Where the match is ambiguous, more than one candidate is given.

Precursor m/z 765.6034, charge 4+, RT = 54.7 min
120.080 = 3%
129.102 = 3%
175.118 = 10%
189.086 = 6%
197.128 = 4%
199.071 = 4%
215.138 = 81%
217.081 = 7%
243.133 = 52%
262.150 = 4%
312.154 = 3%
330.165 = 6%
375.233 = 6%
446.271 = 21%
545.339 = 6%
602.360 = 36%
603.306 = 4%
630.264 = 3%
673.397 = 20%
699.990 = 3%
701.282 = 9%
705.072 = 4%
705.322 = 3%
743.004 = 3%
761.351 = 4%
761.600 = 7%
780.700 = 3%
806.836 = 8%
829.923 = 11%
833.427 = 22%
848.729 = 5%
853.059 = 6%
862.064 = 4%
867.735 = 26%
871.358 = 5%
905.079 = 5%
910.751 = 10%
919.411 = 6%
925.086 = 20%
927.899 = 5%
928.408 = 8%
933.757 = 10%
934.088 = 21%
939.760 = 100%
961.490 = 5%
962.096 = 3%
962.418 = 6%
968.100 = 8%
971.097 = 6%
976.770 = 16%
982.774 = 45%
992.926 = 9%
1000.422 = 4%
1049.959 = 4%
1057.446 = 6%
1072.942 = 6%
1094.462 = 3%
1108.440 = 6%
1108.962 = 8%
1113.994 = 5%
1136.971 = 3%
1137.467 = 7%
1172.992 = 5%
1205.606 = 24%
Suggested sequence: IESEGGFIETWNPNNKPFQC(cam)AGVALSR with a calcium ion in place of two protons (+37.947 Da) (unlocalised) (probable)
Interpreted peaks:
* 120.080 = F immonium
* 175.118 = y1
* 189.086 = ES-CO internal
* 199.071 = ES-H2O internal
* 215.138 = a2
* 217.081 = ES internal
* 243.133 = b2
* 262.150 = y2
* 312.154 = b3-H2O
* 330.165 = b3
* 375.233 = y3
* 446.271 = y4
* 545.339 = y5
* 602.360 = y6
* 603.306 = y11²⁺
* 673.397 = y7
* 705.072 = y25⁴⁺
* 705.322 = y25⁴⁺ M+1
* 743.004 = y19³⁺
* 761.351 = p-NH3⁴⁺
* 761.600 = p-NH3⁴⁺ M+1
* 780.700 = y20³⁺
* 829.923 = y15²⁺
* 833.427 = y8
* 848.729 = y22³⁺
* 867.735 = y23³⁺
* 910.751 = y24³⁺
* 927.899 = b16²⁺
* 928.408 = b16²⁺ M+1
* 939.760 = y25³⁺
* 961.490 = y9
* 982.774 = y26³⁺
* 1049.959 = b18²⁺
* 1113.994 = b19²⁺
* 1205.606 = y11

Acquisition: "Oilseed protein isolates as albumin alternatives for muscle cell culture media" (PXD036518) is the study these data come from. Sample conditions: organism: Glycine max; material: soybean protein isolate; extract: alkaline extraction, acid precipitation, soluble at pH 7.2, ultrafiltration 3 kDa. Protease: trypsin. Measured on Orbitrap Exploris 480 (HCD).